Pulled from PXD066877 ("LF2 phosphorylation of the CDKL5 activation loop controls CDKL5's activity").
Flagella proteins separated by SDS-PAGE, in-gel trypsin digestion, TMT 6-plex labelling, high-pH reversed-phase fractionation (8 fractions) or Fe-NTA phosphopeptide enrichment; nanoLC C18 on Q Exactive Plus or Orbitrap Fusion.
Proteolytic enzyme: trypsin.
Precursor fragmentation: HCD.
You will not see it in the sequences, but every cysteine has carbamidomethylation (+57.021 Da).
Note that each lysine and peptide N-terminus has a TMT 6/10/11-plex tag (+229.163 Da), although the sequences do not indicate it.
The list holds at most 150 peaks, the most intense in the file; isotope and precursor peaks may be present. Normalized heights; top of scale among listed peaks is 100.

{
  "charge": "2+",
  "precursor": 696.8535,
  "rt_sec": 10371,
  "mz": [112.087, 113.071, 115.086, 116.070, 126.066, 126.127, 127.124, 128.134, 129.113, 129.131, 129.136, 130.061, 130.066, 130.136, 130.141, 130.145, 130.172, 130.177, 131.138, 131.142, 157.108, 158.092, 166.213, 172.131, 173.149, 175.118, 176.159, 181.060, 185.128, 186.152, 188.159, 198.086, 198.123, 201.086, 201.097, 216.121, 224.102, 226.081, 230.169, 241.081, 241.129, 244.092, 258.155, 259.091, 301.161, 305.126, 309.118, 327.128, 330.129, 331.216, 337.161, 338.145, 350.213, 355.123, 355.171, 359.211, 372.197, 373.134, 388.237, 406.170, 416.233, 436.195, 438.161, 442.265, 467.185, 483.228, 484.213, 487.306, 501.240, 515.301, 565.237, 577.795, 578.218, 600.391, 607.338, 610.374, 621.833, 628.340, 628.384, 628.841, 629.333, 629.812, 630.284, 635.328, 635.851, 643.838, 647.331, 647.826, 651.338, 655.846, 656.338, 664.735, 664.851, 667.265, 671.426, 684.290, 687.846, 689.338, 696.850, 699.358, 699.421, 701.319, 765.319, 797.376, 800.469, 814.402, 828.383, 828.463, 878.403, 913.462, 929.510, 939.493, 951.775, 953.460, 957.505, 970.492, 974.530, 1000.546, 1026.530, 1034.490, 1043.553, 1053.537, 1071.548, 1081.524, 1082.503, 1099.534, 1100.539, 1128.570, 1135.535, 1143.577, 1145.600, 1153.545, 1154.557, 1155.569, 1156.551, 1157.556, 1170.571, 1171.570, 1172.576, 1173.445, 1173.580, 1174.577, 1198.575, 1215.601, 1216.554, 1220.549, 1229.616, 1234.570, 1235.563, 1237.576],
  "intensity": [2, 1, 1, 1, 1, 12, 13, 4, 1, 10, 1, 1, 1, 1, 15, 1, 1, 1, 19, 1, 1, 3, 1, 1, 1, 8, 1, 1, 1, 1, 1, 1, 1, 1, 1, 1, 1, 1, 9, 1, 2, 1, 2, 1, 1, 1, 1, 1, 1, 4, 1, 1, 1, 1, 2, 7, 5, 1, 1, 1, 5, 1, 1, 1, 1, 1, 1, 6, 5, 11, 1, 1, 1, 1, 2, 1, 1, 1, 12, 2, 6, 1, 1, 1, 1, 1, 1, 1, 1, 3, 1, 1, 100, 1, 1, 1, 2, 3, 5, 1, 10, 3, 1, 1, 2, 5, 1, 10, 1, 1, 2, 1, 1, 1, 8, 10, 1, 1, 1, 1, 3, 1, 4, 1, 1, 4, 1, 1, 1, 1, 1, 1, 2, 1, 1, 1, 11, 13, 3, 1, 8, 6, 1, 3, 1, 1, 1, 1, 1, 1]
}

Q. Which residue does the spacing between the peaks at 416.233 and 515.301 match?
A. The spacing of 99.068 matches valine (V), whose residue mass is 99.068.

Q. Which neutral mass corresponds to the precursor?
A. 1391.692 Da, from (m/z − 1.00728) × 2.

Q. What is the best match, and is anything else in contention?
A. EGVLAEENM(ox)R
Conf.: very strong, 99%

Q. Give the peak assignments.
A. y1 = 175.118 | y3 = 436.195 | y4 = 565.237 | y6 = 765.319 | y7 = 878.403 | y9 = 1034.490 | b1 = 359.211 | b2 = 416.233 | b3 = 515.301 | b4 = 628.384 | b5 = 699.421 | b6 = 828.463 | b7 = 957.505 | b8 = 1071.548 | y1-H2O = 157.108 | y1-NH3 = 158.092 | y2-CH4SO = 258.155 | y2-NH3 = 305.126 | y3-CH4SO = 372.197 | y4-CH4SO = 501.240 | y5-CH4SO = 630.284 | y6-CH4SO = 701.319 | y7-CH4SO = 814.402 | y9-CH4SO = 970.492 | b4-H2O = 610.374 | b7-H2O = 939.493 | b8-H2O = 1053.537 | a1 = 331.216 | a2 = 388.237 | a3 = 487.306 | a4 = 600.391 | a5 = 671.426 | a6 = 800.469 | a7 = 929.510 | a8 = 1043.553 | parent-CH4SO(2+) = 664.851 | parent-H2O(2+) = 687.846 | parent(2+) = 696.850 | internal AEE = 330.129 | internal EEN-H2O = 355.123 | internal EEN = 373.134 | R-NH3 immonium = 112.087 | R immonium = 129.113 | whole tag = 230.169 | reporter = 126.127 | reporter = 127.124 | reporter = 128.134 | reporter = 129.131 | reporter = 129.136 | reporter = 130.136 | reporter = 130.141 | reporter = 130.145 | reporter = 131.138 | reporter = 131.142

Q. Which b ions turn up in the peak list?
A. b1, b2, b3, b4, b5, b6, b7 and b8.